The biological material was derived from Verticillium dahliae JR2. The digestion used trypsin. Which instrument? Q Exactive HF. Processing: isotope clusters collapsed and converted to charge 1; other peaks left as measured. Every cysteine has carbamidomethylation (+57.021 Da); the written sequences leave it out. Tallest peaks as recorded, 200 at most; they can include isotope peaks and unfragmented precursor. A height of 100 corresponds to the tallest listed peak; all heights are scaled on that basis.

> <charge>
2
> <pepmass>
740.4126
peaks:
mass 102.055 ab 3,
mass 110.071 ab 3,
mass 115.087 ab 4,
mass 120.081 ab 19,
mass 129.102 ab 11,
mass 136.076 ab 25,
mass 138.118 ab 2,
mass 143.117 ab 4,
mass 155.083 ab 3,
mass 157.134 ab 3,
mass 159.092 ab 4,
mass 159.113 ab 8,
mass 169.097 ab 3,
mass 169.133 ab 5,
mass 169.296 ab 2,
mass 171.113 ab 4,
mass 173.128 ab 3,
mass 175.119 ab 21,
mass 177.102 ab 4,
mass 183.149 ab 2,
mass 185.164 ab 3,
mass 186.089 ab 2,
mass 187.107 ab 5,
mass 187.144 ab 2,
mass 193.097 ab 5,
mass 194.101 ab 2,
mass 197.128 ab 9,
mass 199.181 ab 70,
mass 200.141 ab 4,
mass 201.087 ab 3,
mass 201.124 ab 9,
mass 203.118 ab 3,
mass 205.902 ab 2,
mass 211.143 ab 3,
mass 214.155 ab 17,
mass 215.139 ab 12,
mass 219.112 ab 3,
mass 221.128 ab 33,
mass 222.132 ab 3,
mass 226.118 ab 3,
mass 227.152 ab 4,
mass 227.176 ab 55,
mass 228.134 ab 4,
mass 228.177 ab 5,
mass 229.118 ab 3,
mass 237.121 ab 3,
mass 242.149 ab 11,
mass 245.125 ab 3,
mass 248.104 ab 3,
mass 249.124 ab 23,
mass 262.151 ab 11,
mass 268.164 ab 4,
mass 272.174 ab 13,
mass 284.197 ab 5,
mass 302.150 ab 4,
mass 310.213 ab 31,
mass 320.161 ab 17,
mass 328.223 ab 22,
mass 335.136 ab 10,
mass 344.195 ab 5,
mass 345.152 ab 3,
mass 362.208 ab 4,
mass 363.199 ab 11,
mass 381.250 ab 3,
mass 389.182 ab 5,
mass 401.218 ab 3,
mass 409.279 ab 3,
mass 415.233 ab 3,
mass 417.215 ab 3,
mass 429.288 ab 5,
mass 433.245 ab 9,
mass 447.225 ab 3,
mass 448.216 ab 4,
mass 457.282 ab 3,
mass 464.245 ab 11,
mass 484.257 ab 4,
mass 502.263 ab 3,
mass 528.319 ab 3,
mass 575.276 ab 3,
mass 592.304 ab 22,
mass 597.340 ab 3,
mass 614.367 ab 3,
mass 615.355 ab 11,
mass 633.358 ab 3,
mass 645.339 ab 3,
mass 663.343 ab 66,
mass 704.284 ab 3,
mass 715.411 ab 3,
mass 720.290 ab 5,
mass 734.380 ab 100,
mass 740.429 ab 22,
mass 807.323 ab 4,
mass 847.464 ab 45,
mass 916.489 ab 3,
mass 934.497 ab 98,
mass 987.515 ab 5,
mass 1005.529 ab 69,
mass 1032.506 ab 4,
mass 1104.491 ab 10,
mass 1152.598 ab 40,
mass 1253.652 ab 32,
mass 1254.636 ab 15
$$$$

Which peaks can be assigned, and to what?
- 175.119: y1 +R
- 262.151: y2 +S
- 363.199: y3 +T
- 464.245: y4 +T
- 592.304: y5 +Q
- 663.343: y6 +A
- 734.380: y7 +A
- 847.464: y8 +L
- 934.497: y9 +S
- 1005.529: y10 +A
- 1152.598: y11 +F
- 1253.652: y12 +T
- 227.176: b2 +LL
- 328.223: b3 +T
- 633.358: b6 +FAS
- 245.125: y2-NH3
- 447.225: y4-NH3
- 575.276: y5-NH3
- 415.233: y8-H2O++
- 916.489: y9-H2O
- 987.515: y10-H2O
- 310.213: b3-H2O
- 457.282: b4-H2O
- 528.319: b5-H2O
- 615.355: b6-H2O
- 199.181: a2
- 173.128: int(SL-CO)
- 187.144: int(LT-CO)
- 197.128: int(LT-H2O)
- 201.124: int(SL)
- 215.139: int(LT)
- 219.112: int(FA)
- 221.128: int(TF-CO)
- 249.124: int(TF)
- 302.150: int(TFA-H2O)
- 320.161: int(TFA)
- 344.195: int(LTF-H2O)
- 362.208: int(LTF)
- 433.245: int(LTFA)
- 120.081: imm(F)
- 222.132: int(TF-CO) 13C
- 228.177: b2 13C

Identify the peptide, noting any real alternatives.
LLTFASLAAQTTSR, probability 99%

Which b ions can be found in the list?
b2, b3 and b6.

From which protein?
Eukaryotic translation initiation factor 3 subunit M (BJF96_g2009, A0AA44WRJ4), residues 297 to 310; the same sequence is also encoded elsewhere (other genes: 1).